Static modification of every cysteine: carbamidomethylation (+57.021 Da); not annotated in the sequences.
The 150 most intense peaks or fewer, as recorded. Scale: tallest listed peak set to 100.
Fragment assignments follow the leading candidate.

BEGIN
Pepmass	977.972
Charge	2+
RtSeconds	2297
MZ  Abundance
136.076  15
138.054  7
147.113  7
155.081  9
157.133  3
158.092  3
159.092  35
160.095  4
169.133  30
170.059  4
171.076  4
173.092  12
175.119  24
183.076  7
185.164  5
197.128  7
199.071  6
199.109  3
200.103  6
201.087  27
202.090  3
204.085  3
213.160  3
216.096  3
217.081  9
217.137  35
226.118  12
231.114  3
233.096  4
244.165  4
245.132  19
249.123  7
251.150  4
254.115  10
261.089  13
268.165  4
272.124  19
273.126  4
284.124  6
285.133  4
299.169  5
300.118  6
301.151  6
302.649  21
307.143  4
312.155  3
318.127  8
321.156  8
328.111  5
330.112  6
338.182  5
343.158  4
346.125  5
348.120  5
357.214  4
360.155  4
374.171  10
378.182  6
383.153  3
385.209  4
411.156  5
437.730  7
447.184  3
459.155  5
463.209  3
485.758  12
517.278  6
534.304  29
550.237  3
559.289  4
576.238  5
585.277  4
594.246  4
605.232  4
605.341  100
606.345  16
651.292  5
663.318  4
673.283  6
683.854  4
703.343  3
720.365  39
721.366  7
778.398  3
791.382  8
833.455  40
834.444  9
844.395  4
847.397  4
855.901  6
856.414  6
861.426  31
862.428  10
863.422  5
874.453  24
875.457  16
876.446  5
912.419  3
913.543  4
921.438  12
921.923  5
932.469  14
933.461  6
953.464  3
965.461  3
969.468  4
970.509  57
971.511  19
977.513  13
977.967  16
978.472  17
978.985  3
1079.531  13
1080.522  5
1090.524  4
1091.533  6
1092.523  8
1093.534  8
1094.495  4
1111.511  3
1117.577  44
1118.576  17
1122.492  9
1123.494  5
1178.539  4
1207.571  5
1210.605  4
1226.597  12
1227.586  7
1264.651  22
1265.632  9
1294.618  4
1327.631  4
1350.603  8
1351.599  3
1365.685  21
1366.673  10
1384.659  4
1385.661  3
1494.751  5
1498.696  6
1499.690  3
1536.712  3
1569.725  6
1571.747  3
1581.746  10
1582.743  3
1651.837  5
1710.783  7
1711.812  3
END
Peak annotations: y_1 (175.119), y_2 (338.182), y_4 (534.304), y_5 (605.341), y_6 (720.365), y_7 (833.455), y_8 (970.509), y_8 2+ (485.758), y_9 (1117.577), y_9 2+ (559.289), y_10 (1264.651), y_11 (1365.685), y_12 (1494.751), y_13 (1581.746), y_13 2+ (791.382), y_14 (1710.783), y_14 2+ (855.901), y_15 2+ (921.438), b_2 (245.132), b_3 (374.171), b_9 (1122.492), b_11 (1350.603), y_1-NH3 (158.092), y_2-NH3 (321.156), y_4-NH3 (517.278), y_6-NH3 (703.343), y_14-NH3 2+ (847.397), y_15-H2O 2+ (912.419), b_6-H2O (673.283), a_2 (217.137), a_9 (1094.495), parent-NH3 2+ (969.468), parent 2+ (977.967), int PV-CO (169.133), int PV (197.128), int ES-H2O (199.071), int ES (217.081), int TF-H2O (231.114), int ME-CO (233.096), int TF (249.123), int HL (251.150), int ME (261.089), int APV (268.165), int DAP (284.124), int FH (285.133), int SET-H2O (300.118), int SET (318.127), int ESE-H2O (328.111), int MES-H2O (330.112), int ESE (346.125), int MES (348.120), imm. Y (136.076), y_5 iso1 (606.345), y_6 iso1 (721.366), y_8 iso1 (971.511), parent 2+ iso1 (978.472), y_9 iso1 (1118.576), b_9 iso1 (1123.494), b_11 iso1 (1351.599), y_13 iso1 (1582.743)
Match: IMESETFFHLDAPVYR - confident
Modifications: none | Molecular formula: C90H131N21O26S | Calculated monoisotopic mass: 1953.9295 Da | Explained intensity: 57% | Backbone bonds with an ion: 14 of 15 | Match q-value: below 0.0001 | Taxon: Echinococcus multilocularis | Measured neutral mass: 1953.929 Da | Order not shown by the fragments: P13-V14

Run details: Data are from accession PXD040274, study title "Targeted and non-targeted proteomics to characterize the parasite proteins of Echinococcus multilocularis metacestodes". Species: Echinococcus multilocularis. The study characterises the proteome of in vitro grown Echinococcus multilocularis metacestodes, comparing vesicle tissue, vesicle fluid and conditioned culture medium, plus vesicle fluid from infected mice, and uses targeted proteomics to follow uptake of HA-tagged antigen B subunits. Experimental condition: material: metacestode vesicle tissue; method: nanoLC C18, Q Exactive, data-dependent label-free. Digestion: trypsin. Fragmentation by HCD.